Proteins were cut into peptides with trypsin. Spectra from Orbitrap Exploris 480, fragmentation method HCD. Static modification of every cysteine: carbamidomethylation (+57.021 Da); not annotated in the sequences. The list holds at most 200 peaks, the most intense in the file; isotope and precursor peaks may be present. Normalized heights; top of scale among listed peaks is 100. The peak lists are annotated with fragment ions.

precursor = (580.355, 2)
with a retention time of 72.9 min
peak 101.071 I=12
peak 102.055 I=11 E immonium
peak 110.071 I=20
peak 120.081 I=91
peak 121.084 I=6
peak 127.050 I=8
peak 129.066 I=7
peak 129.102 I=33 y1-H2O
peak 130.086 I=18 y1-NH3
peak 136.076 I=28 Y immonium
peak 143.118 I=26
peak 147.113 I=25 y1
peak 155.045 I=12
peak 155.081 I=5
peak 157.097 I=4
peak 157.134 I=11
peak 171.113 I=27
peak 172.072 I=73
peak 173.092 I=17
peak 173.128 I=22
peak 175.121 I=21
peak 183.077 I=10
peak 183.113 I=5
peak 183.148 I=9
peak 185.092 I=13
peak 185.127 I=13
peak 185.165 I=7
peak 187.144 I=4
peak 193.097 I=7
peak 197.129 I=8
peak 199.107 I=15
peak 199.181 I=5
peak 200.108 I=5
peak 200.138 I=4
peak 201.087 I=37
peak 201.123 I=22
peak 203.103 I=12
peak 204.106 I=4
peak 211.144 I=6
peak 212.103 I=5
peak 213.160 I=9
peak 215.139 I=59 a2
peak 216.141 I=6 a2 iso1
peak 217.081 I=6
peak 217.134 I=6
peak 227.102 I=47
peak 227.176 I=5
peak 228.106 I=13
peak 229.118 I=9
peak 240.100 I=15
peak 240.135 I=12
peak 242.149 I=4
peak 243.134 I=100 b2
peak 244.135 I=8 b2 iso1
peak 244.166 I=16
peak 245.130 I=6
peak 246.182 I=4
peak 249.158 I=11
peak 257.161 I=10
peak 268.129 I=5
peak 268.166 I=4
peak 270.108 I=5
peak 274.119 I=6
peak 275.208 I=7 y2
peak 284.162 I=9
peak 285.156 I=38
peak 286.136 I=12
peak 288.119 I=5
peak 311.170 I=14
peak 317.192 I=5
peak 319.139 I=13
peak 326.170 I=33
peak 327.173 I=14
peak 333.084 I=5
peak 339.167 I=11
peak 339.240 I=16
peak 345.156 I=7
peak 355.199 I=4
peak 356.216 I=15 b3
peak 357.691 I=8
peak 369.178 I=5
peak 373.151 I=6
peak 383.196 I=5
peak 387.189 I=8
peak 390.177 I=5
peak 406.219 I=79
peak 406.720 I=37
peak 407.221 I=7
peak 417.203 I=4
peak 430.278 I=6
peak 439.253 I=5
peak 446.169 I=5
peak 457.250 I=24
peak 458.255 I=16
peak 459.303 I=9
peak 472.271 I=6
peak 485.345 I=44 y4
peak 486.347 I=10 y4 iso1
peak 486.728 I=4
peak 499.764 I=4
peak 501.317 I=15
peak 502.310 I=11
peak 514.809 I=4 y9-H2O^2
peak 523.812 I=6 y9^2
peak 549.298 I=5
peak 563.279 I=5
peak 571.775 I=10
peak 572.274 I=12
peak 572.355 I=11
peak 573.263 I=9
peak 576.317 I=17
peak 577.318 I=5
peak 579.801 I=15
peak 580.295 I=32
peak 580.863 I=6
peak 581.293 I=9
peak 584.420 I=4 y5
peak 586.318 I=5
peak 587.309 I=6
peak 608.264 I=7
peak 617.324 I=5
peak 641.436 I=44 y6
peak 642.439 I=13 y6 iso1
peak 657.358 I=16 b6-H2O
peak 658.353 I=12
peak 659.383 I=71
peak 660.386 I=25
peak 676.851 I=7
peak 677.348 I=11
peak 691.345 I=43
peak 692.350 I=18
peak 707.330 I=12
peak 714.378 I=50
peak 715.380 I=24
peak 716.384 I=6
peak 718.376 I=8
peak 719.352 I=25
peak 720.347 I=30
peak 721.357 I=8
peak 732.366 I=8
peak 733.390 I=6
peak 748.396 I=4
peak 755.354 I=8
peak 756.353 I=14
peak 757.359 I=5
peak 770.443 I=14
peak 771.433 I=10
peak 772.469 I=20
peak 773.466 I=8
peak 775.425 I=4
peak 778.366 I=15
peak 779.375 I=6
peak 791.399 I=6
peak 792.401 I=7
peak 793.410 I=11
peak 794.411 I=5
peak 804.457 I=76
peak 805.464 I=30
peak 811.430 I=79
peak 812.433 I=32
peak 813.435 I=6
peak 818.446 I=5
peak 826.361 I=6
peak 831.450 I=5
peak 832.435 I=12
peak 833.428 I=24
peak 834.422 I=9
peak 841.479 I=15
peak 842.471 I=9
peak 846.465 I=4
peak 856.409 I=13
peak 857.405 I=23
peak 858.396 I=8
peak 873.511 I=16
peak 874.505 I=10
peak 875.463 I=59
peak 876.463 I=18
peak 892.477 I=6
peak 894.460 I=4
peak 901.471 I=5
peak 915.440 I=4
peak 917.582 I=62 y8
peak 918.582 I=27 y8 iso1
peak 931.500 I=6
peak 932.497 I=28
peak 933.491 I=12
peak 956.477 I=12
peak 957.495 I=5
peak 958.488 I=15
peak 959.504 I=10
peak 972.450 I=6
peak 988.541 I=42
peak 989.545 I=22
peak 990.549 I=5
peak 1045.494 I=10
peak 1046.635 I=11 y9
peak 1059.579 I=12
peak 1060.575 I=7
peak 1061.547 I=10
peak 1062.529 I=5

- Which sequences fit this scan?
  1. LELYGVPLKK: 0.99
Likely also present: GNLAIDGCIVK [z=2] - b2 172.072, y2 246.182, b3 285.156, y5 576.317, y6 691.345, y8 875.463